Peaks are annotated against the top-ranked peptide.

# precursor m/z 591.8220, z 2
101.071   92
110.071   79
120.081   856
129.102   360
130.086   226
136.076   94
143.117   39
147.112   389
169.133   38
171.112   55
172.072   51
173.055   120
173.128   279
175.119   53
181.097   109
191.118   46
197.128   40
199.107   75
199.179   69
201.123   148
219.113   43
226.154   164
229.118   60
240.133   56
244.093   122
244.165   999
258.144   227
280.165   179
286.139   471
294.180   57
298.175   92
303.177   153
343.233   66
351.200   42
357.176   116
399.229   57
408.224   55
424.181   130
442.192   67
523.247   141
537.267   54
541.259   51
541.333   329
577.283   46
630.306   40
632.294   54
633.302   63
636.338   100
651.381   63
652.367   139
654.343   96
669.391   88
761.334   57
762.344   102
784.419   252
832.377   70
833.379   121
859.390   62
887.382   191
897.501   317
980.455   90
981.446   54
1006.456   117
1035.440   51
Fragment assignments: [(147.11, "y1 +K"), (244.17, "y2 +P"), (343.23, "y3 +V"), (541.33, "y5 +PT"), (669.39, "y6 +Q"), (784.42, "y7 +D"), (897.50, "y8 +L"), (173.06, "b2 +N[+0.9840]G"), (286.14, "b3 +I"), (129.10, "y1-18"), (130.09, "y1-17"), (226.15, "y2-18"), (651.38, "y6-18"), (652.37, "y6-17"), (258.14, "a3"), (143.12, "GI-28 internal"), (169.13, "VP-28 internal"), (171.11, "GI internal"), (173.13, "TV-28 internal"), (181.10, "PT-18 internal"), (197.13, "VP internal"), (199.11, "PT internal"), (201.12, "TV internal"), (229.12, "LD internal"), (244.09, "DQ internal"), (280.17, "PTV-18 internal"), (298.18, "PTV internal"), (357.18, "LDQ internal"), (442.19, "DQPT internal"), (101.07, "imm. Q")]
Proposed sequence: N[+0.9840]GILDQPTVPK 98%
Calculated mass: 1181.6292 Da; Cleavages seen: 8 of 10; Precursor neutral mass: 1181.629 Da

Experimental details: The sample comes from Drosophila melanogaster. Digestion protease: trypsin. Note that the data were acquired on Q Exactive with HCD fragmentation.